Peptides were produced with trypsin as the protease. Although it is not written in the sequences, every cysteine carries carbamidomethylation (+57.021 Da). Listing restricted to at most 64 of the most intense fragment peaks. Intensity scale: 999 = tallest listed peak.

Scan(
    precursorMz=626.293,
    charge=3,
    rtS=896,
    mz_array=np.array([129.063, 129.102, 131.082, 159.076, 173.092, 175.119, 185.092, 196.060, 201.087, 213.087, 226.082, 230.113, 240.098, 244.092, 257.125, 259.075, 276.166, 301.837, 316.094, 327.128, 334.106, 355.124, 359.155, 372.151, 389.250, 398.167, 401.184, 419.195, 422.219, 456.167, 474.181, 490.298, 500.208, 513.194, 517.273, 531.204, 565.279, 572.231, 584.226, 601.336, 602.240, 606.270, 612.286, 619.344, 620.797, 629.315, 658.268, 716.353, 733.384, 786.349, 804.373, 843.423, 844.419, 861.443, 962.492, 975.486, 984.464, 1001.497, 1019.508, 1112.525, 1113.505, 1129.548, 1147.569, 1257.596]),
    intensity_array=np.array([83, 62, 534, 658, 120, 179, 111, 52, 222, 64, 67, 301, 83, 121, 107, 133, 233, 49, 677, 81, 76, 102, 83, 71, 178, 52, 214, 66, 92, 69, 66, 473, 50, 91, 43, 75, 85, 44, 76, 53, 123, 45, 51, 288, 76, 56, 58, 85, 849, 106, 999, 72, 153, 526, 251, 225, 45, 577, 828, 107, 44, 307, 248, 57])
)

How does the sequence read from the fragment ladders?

The precursor at m/z 626.293 with charge 3+ has a neutral mass of 1875.857 Da.

y ions: C-terminus first, starting mass water plus a proton (19.018):
y1 175.119: +156.101 = R
y2 276.166: +101.047 = T
y3 389.250: +113.084 = L/I
y4 490.298: +101.048 = T
y5 619.344: +129.046 = E
y6 733.384: +114.040 = N
y7 861.443: +128.059 = Q
y8 962.492: +101.049 = T
y9 1019.508: +57.016 = G
y10 1147.569: +128.061 = Q
Intact peptide (MH+) less the final y ion: 729.30 = a gap (residues unknown)

b series, read from the N-terminus, starting from a proton (1.007):
b2 159.076: +158.069 = a mass that would fit A + S, or G + T
b3 230.113: +71.037 = A
b4 359.155: +129.042 = E
b5 474.181: +115.026 = D
b6 531.204: +57.023 = G
b7 602.240: +71.036 = A

Across the two ladders, b 602.240 to the complement of y 1147.569: 128.06 = Q

From these steps alone: {158.069}AEDGAQQGTQNETLTR. Any L could be I.

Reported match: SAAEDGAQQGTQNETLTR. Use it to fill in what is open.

The gap of 158.069 is SA, calculated 158.069.
Total: 1875.856 Da calculated, 1875.857 Da from the precursor.

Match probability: 99%
Peaks accounted for:
| m/z | ion |
|---|---|
| 733.384 | y6+ |
| 1019.508 | y9+ |
| 159.076 | b2+ |
| 1001.497 | y9-H2O+ |
| 131.082 | a2+ |
| 861.443 | y7+ |
| 490.298 | y4+ |
| 230.113 | b3+ |
| 619.344 | y5+ |
| 962.492 | y8+ |
| 1147.569 | y10+ |
| 276.166 | y2+ |
| 201.087 | int AE |
| 175.119 | y1+ |
| 389.250 | y3+ |
| 844.419 | y7-NH3+ |
| 602.240 | b7+ |
| 244.092 | int NE |
| 173.092 | int AE-CO |
| 257.125 | int QQ |
| 422.219 | y7-H2O++ |
| 513.194 | b6-H2O+ |
| 565.279 | y10-H2O++ |
| 716.353 | y6-NH3+ |
| 359.155 | b4+ |
| 584.226 | b7-H2O+ |
| 531.204 | b6+ |
| 372.151 | int QNE |
| 456.167 | b5-H2O+ |
| 226.082 | int NE-H2O |
| 474.181 | b5+ |
| 629.315 | y11-H2O++ |
| 601.336 | y5-H2O+ |